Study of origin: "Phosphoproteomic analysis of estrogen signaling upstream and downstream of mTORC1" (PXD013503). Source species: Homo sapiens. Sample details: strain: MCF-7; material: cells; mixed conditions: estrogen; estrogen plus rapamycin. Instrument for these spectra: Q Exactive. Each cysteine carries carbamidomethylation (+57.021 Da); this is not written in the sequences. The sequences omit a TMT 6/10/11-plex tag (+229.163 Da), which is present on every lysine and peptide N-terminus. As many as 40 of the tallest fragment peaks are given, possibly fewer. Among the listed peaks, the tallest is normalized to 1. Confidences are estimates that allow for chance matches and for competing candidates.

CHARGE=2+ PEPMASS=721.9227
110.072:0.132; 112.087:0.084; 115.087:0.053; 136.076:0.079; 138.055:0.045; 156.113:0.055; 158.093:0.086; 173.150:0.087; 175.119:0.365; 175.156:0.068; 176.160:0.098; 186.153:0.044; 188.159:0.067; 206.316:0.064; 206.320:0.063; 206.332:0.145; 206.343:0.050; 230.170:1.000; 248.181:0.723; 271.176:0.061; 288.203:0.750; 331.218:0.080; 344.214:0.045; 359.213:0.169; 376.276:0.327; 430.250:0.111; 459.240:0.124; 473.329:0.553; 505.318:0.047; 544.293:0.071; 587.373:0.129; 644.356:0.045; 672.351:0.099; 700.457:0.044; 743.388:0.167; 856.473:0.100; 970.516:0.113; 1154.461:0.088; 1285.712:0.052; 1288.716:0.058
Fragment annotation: none made
Rank 1: unknown
Neutral mass: 1441.831 Da